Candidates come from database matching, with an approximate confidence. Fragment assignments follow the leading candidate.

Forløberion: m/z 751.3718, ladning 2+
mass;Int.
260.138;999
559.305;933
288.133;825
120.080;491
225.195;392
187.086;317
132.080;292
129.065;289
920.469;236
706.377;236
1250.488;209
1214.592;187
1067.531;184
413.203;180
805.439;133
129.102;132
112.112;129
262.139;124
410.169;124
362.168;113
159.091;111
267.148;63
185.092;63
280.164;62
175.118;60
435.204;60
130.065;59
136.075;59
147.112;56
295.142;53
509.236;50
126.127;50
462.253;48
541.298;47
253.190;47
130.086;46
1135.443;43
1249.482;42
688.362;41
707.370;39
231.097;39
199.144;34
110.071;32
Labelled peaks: y1 +K = 147.112, y2 +D = 262.139, y4 +SI = 462.253, y5 +P = 559.305, y6 +F = 706.377, y7 +V = 805.439, y8 +D = 920.469, y9 +F = 1067.531, y10 +F = 1214.592, b2 +TW = 288.133, b3 +F = 435.204, y1-H2O = 129.102, y1-NH3 = 130.086, y5-H2O = 541.298, y6-H2O = 688.362, a2 = 260.138, internal-PS = 185.092, internal-FF-CO = 267.148, internal-FF = 295.142, internal-FDV = 362.168, internal-FFD = 410.169, internal-PSID = 413.203, internal-FFDV = 509.236, imm(F) = 120.080, imm(W) = 159.091
Assignment: TWFFDVFPSIDK (high)
Calculated mass: 1500.7289 Da | Bonds covered: 9 of 11 | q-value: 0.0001 | Source protein: palmitoyl-protein hydrolase (5576739, Q17GK3) | Taxon: Aedes aegypti | Precursor neutral mass: 1500.729 Da | Residues the ladder does not order: T1-W2, S9-I10

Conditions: Species in the dataset: Aedes aegypti and Dengue virus. The peptides come from proteins digested with trypsin.